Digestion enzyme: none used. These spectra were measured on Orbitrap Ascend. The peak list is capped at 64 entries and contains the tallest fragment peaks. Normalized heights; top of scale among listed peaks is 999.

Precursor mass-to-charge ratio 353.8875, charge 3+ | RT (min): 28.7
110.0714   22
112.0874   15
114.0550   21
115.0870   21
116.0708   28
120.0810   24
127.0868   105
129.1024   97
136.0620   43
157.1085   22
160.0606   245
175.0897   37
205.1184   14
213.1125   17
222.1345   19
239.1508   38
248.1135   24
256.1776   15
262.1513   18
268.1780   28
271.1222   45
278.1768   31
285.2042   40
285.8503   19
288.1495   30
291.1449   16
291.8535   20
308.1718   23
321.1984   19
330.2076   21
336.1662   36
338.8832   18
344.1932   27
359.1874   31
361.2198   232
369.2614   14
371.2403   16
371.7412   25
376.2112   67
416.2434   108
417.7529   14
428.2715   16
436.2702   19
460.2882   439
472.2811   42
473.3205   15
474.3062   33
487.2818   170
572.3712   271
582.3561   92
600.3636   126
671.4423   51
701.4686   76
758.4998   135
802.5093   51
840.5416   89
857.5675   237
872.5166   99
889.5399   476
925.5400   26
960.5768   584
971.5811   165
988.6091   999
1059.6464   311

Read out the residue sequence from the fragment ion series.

Converting the precursor at m/z 353.8875 (3+) to neutral mass gives 1058.641 Da.

From the C-terminus, the y series, with water plus one proton (19.018) as its origin:
y2 205.1184: +186.1006 = tentatively S + V, order unknown
y3 361.2198: +156.1014 = R
y4 460.2882: +99.0684 = V
y6 701.4686: +241.1804 = tentatively K + L/I, order unknown
y7 857.5675: +156.0989 = R
y8 988.6091: +131.0416 = M
Last y ion to MH+: 71.04 = A

From a start of one proton (1.007), the b ions read from the N-terminal end:
b? 359.1874: +358.1801 = an unread stretch
b? 487.2818: +128.0944 = K
b? 600.3636: +113.0818 = L/I

Result: AMRKLVR<186.1006>, incomplete where a mass is shown. Read L as L or I.

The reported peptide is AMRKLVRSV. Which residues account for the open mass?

186.1006 Da is SV, whose residues add up to 186.100.
Peptide mass: 1058.638 Da (calculated).

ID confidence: very high
Peak labels: immonium R-NH3 (112.0874); a_2+ (175.0897); y_2+ (205.1184); y_4-NH3++ (222.1345); int VR (256.1776); int RK (285.2042); int MR (288.1495); y_8+++ (330.2076); y_3-NH3+ (344.1932); b_3+ (359.1874); y_3+ (361.2198); int LVR (369.2614); int MRK (416.2434); b_7++ (428.2715); y_4+ (460.2882); b_4+ (487.2818); a_5+ (572.3712); b_5-H2O+ (582.3561); b_5+ (600.3636); y_6+ (701.4686); y_7-NH3+ (840.5416); y_7+ (857.5675); b_8-NH3+ (925.5400); y_8-NH3+ (971.5811); y_8+ (988.6091); parent+ (1059.6464)